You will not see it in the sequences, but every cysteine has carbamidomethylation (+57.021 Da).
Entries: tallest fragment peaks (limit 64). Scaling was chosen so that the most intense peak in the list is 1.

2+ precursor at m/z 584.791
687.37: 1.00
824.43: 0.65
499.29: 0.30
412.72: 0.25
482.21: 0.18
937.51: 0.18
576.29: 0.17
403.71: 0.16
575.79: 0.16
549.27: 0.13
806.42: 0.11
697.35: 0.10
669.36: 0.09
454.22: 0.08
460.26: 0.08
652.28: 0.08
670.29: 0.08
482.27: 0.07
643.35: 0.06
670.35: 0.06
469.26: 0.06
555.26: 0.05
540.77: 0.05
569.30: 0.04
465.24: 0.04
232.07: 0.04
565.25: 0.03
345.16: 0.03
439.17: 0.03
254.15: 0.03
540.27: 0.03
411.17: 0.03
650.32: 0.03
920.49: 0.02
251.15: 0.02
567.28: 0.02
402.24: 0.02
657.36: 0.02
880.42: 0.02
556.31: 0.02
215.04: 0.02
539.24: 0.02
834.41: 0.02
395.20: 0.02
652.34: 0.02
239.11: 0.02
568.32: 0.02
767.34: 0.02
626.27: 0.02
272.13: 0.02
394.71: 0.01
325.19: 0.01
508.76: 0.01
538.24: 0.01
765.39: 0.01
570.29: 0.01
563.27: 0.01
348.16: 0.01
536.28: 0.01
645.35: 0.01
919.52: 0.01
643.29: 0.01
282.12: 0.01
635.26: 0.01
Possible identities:
1. ACIHTSPLNR | 50%
2. ACIHTSPINR | 50%
Precursor neutral mass: 1167.567 Da
Assigned peaks (first sequence): 232.07 [b2+], 239.11 [int HT], 251.15 [int IH], 272.13 [y2-NH3+], 345.16 [b3+], 402.24 [y3+], 403.71 [y7-H2O++], 411.17 [int CIH], 412.72 [y7++], 454.22 [a4+], 460.26 [y8-H2O++], 469.26 [y8++], 482.21 [b4+], 482.27 [y4-NH3+], 499.29 [y4+], 540.27 [y9-H2O++], 549.27 [y9++], 565.25 [b5-H2O+], 568.32 [y5-H2O+], 569.30 [y5-NH3+], 575.79 [p-H2O++], 576.29 [p-H2O++ M+1], 652.28 [b6-H2O+], 669.36 [y6-H2O+], 670.29 [b6+], 670.35 [y6-NH3+], 687.37 [y6+], 767.34 [b7+], 806.42 [y7-H2O+], 824.43 [y7+], 880.42 [b8+], 920.49 [y8-NH3+], 937.51 [y8+]

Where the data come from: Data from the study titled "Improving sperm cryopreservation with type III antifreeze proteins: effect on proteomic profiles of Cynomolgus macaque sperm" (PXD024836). Conditions of this sample: organism: Macaca fascicularis; material: sperm. Enzyme: trypsin. Tandem mass spectra were obtained on timsTOF Pro.